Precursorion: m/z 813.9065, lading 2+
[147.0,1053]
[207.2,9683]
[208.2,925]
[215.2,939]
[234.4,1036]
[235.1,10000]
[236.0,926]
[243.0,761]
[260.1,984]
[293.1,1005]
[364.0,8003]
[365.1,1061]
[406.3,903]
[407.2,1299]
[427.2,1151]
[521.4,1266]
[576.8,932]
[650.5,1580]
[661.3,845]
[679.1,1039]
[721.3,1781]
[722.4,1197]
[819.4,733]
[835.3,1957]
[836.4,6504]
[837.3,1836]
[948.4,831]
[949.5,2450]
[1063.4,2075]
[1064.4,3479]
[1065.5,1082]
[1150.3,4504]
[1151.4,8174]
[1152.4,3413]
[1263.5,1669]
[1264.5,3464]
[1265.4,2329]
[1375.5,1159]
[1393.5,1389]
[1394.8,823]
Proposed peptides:
1. AYELSDINAENFIK 99%
Calculated monoisotopic mass: 1625.7937 Da; Backbone bonds with an ion: 11 of 13; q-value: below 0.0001; Measured neutral mass: 1625.798 Da; Residues the ladder does not order: A1-Y2, A9-E10
Ion assignments:
b2 235.1
a2 207.2
b3 364.0
y10 1150.3
y9 1063.4
y7 835.3
y6 721.3
y11 1263.5
y3 407.2
y4 521.4
y12-NH3 1375.5
b3 isotope 365.1
y1 147.0
b6 679.1
y2 260.1
b6-H2O 661.3
y8 948.4
y2-NH3 243.0

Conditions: This sample is of Filifactor alocis origin. Sample conditions: material: cells; medium: fastidious anaerobe agar; time: 3 days; extract: tryptic digest (PreOmics iST). The protease used was trypsin. Spectra were acquired by HCD fragmentation; the instrument was Orbitrap Fusion. Fragments were measured at unit resolution, so match them within 0.5 m/z.